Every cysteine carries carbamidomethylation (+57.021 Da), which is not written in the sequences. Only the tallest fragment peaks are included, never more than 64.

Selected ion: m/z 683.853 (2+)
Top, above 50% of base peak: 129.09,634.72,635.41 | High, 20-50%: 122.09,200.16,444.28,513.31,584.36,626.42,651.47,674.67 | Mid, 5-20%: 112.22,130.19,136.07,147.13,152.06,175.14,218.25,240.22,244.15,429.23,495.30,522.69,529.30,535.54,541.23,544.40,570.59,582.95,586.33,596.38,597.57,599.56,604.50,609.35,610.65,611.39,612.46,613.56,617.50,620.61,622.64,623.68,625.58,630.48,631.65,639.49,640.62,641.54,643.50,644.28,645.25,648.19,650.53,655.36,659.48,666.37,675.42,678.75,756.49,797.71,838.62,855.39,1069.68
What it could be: {"AKTLDVKS[+79.9663]PEAK": "99%"}
Formula: C56H100N15O22P
Calculated monoisotopic mass: 1365.6905 Da
Intensity explained: 32%
Bonds covered: 6 of 11
Species: Homo sapiens
Peak assignments:
mz,ion
634.72,prec-H3PO4 2+
129.09,y_1-H2O
200.16,b_2
444.28,y_4
584.36,y_10 2+
513.31,y_5-H3PO4
147.13,y_1
218.25,y_2
855.39,y_8-H3PO4
756.49,b_7
1069.68,y_10-H3PO4
611.39,b_6-NH3 or y_5
529.30,b_5

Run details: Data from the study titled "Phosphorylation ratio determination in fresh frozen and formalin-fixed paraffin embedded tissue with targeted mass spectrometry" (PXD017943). The biological material was derived from Homo sapiens. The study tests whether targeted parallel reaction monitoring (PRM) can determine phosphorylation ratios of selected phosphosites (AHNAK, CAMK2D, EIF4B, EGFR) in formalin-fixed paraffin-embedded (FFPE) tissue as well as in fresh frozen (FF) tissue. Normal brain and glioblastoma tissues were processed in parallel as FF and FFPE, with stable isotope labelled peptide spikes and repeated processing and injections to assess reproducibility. Sample conditions: material: formalin-fixed paraffin-embedded brain tissue; clinical group: normal brain. Instrument for these spectra: Orbitrap Fusion Lumos. The fragment scans are low resolution (about ±0.5 m/z).